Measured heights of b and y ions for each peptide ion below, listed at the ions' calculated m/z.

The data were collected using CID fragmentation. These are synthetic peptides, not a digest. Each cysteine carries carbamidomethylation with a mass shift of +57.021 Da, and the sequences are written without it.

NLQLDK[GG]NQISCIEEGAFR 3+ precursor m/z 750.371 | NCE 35
1309.620   1 y11+, 1268.659   2 b10+, 1181.627   20 b9+, 1068.478   64 y9+, 1037.997   9 b17++,
1011.489   48 y16++, 981.446   21 y8+, 964.463   13 b16++, 947.460   100 y15++, 940.485   7 b7+,
928.944   12 b15++, 900.433   24 b14++, 890.918   63 y14++, 835.912   18 b13++, 833.404   24 y13++,
826.442   16 b6+, 821.415   26 y7+, 771.391   16 b12++, 714.849   31 b11++, 712.335   44 y12++,
708.331   69 y6+, 655.314   19 y11++, 634.833   19 b10++, 591.317   30 b9++, 584.304   18 b5+,
579.289   26 y5+, 534.743   44 y9++, 491.227   6 y8++, 470.746   7 b7++, 469.277   19 b4+,
450.246   38 y4+, 411.211   3 y7++, 393.224   8 y3+, 356.193   25 b3+, 354.669   4 y6++,
322.187   13 y2+, 228.134   4 b2+, 225.627   2 y4++

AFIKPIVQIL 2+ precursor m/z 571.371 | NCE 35
1010.640   2 b9+, 923.629   3 y8+, 897.556   39 b8+, 810.545   3 y7+, 769.497   10 b7+,
682.450   5 y6+, 670.429   3 b6+, 557.345   5 b5+, 535.852   4 y9++, 505.823   100 b9++,
472.313   3 y4+, 462.318   1 y8++, 460.292   5 b4+, 449.281   20 b8++, 373.245   4 y3+,
332.197   4 b3+, 279.176   1 b5++, 245.186   8 y2+, 219.113   3 b2+

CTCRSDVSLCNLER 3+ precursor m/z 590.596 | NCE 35
1079.461   8 b9+, 990.504   5 y8+, 966.377   26 b8+, 891.435   26 y7+, 879.345   24 b7+,
805.375   13 y13++, 804.403   26 y6+, 798.334   13 b13++, 780.276   16 b6+, 754.851   24 y12++,
733.813   11 b12++, 691.319   100 y5+, 677.271   11 b11++, 665.249   5 b5+, 620.249   8 b10++,
578.217   29 b4+, 553.269   21 y9++, 540.234   32 b9++, 531.289   63 y4+, 495.755   11 y8++,
483.692   16 b8++, 446.221   21 y7++, 440.176   21 b7++, 417.246   18 y3+, 402.705   24 y6++,
390.642   21 b6++, 346.163   18 y5++, 333.128   5 b5++, 304.162   11 y2+, 262.086   8 b2+,
175.119   8 y1+

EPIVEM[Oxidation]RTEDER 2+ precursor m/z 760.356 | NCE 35
1345.594   5 b11+, 1216.551   88 b10+, 1101.525   5 b9+, 952.415   2 y7+, 695.835   67 y11++,
649.279   5 y5+, 647.309   5 y10++, 476.711   2 y7++, 419.188   5 y3+, 304.162   100 y2+

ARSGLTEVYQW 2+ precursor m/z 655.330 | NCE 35
1105.564   77 b10+, 1082.515   5 y9+, 995.483   1 y8+, 977.505   62 b9+, 938.462   1 y7+,
825.378   6 y6+, 814.442   100 b8+, 724.330   5 y5+, 715.373   22 b7+, 619.812   1 y10++,
595.287   11 y4+, 586.331   11 b6+, 553.285   74 b10++, 496.219   36 y3+, 489.256   18 b9++,
485.283   12 b5+, 407.725   6 b8++, 333.156   21 y2+, 315.178   20 b3+, 228.146   2 b2+,
205.097   14 y1+

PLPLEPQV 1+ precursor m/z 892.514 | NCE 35
795.461   2 y7+, 775.435   14 b7+, 682.377   100 y6+, 647.376   2 b6+, 550.324   81 b5+,
472.240   4 y4+, 421.281   4 b4+, 343.198   34 y3+, 308.197   1 b3+

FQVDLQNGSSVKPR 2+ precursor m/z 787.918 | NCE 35
1427.760   3 y13+, 1400.717   3 b13+, 1303.664   9 b12+, 1299.702   61 y12+, 1200.633   73 y11+,
1175.569   19 b11+, 1085.606   84 y10+, 1076.501   4 b10+, 989.469   8 b9+, 972.522   89 y9+,
902.437   4 b8+, 845.415   34 b7+, 844.464   100 y8+, 731.372   30 b6+, 730.421   73 y7+,
714.384   28 y13++, 700.862   5 b13++, 673.399   23 y6+, 652.336   7 b12++, 650.354   82 y12++,
603.314   18 b5+, 600.820   35 y11++, 586.367   28 y5+, 543.307   32 y10++, 499.335   9 y4+,
490.230   19 b4+, 486.765   5 y9++, 422.735   1 y8++, 400.267   41 y3+, 375.203   11 b3+,
276.134   36 b2+, 272.172   41 y2+

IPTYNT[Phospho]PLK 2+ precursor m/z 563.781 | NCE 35
1013.470   6 y8+, 980.449   2 b8+, 916.418   14 y7+, 815.370   5 y6+, 770.312   2 b6+,
652.307   4 y5+, 538.264   3 y4+, 507.239   100 y8++, 475.255   1 b4+, 458.712   12 y7++,
357.250   8 y3+, 312.192   1 b3+, 260.197   1 y2+, 211.144   5 b2+

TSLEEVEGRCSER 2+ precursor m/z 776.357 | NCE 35
1377.595   56 b12+, 1250.543   1 y10+, 1248.552   6 b11+, 1161.521   6 b10+, 1121.500   3 y9+,
1001.490   24 b9+, 992.458   7 y8+, 893.389   4 y7+, 845.389   3 b8+, 788.367   3 b7+,
764.347   42 y6+, 725.833   8 y12++, 707.325   4 y5+, 689.301   7 b12++, 682.317   17 y11++,
659.325   8 b6+, 625.775   13 y10++, 624.780   1 b11++, 581.264   1 b10++, 561.254   100 y9++,
560.256   10 b5+, 551.224   29 y4+, 501.249   6 b9++, 496.733   40 y8++, 447.198   2 y7++,
431.214   6 b4+, 391.194   4 y3+, 382.677   35 y6++, 304.162   3 y2+, 302.171   4 b3+

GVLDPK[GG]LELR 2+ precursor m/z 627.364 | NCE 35
1097.631   3 y8+, 1079.609   3 b9+, 984.547   30 y7+, 966.525   8 b8+, 869.520   58 y6+,
837.483   4 b7+, 772.468   3 y5+, 724.399   3 b6+, 598.854   4 y9++, 549.319   55 y8++,
540.308   2 b9++, 530.330   8 y4+, 492.777   34 y7++, 483.766   2 b8++, 482.261   1 b5+,
435.264   100 y6++, 417.246   9 y3+, 386.737   2 y5++, 385.208   11 b4+, 288.203   11 y2+,
270.181   6 b3+